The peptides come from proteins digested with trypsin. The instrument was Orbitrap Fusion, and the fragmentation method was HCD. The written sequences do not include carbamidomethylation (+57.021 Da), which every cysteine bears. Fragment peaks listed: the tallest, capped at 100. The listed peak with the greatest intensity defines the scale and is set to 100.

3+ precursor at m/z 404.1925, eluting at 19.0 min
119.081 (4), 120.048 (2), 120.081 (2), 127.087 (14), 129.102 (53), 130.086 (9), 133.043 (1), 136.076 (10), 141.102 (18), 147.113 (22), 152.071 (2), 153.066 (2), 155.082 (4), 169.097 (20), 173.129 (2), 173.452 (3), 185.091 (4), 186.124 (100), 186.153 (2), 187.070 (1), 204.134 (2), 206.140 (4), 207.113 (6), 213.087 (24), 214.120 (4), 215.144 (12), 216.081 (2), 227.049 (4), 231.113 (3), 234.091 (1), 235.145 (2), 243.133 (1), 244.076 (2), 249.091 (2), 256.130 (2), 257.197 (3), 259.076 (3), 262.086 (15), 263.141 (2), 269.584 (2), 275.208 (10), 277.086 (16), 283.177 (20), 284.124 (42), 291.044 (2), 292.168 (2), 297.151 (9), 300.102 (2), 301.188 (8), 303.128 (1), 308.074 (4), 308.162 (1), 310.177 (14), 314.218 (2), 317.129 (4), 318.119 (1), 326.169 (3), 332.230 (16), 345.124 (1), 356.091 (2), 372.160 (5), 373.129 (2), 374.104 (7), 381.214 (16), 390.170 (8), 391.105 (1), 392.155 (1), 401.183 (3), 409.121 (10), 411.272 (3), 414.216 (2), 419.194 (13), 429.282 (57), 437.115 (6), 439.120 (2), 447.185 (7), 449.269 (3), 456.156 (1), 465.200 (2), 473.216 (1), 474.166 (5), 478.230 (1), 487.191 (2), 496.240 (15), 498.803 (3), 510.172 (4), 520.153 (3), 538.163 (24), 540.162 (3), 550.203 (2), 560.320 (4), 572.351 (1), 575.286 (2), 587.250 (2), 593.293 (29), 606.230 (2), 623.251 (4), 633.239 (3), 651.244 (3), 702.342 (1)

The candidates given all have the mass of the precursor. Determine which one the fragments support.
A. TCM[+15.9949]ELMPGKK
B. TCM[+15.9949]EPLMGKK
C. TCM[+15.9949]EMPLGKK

A. Matches among the b and y ions: 10 for A, 6 for B and 6 for C.

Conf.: almost certain, 99%
Fragment matches:
147.113  y1
275.208  y2
332.230  y3
429.282  y4
215.144  y4 2+
560.320  y5
262.086  b2
409.121  b3
538.163  b4
651.244  b5
129.102  y1-H2O
130.086  y1-NH3
257.197  y2-H2O
314.218  y3-H2O
411.272  y4-H2O
244.076  b2-H2O
345.124  b3-CH4SO
474.166  b4-CH4SO
520.153  b4-H2O
587.250  b5-CH4SO
633.239  b5-H2O
234.091  a2
510.172  a4
623.251  a5
283.177  internal PGK
372.160  internal M[+15.9949]EL-H2O
390.170  internal M[+15.9949]EL
414.216  internal MPGK
437.115  internal CM[+15.9949]E
550.203  internal CM[+15.9949]EL
133.043  imm C(cam)